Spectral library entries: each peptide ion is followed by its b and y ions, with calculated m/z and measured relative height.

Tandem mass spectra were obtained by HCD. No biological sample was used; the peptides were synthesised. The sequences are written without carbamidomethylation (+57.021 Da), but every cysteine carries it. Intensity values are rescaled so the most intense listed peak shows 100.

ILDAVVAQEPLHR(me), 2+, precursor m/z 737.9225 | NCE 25
189.135 [12] "y1"
227.175 [5] "b2"
342.202 [16] "b3"
413.239 [25] "b4"
482.272 [5] "y8++"
512.308 [41] "b5"
531.806 [4] "y9++"
536.330 [36] "y4"
567.325 [18] "y10++"
611.376 [21] "b6"
624.838 [26] "y11++"
665.373 [28] "y5"
681.380 [9] "y12++"
682.413 [10] "b7"
793.432 [40] "y6"
864.469 [89] "y7"
939.515 [6] "b9"
963.537 [100] "y8"
1062.605 [19] "y9"
1248.670 [15] "y11"
1286.710 [6] "b12"

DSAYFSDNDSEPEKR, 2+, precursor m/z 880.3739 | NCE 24
175.119 [16] "y1"
203.066 [3] "b2"
274.103 [48] "b3"
303.214 [30] "y2"
437.167 [48] "b4"
529.309 [77] "y4"
584.235 [29] "b5"
588.760 [16] "y10++"
658.352 [6] "y5"
662.294 [55] "y11++"
671.267 [8] "b6"
743.826 [66] "y12++"
745.384 [44] "y6"
779.344 [37] "y13++"
786.294 [12] "b7"
822.860 [84] "y14++"
860.411 [12] "y7"
900.337 [5] "b8"
974.454 [45] "y8"
1015.364 [21] "b9"
1089.481 [30] "y9"
1102.396 [4] "b10"
1176.513 [100] "y10"
1231.439 [18] "b11"
1323.581 [63] "y11"
1457.534 [8] "b13"
1486.645 [11] "y12"

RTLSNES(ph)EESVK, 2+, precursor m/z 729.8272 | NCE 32
147.113 [100] "y1"
246.181 [42] "y2"
258.156 [5] "b2"
333.213 [56] "y3"
371.240 [14] "b3"
458.272 [8] "b4"
462.256 [30] "y4"
572.315 [12] "b5"
591.298 [13] "y5"
701.358 [25] "b6"
758.297 [4] "y6"
997.399 [5] "b8"
1126.441 [14] "b9"
1213.473 [5] "b10"
1312.542 [7] "b11"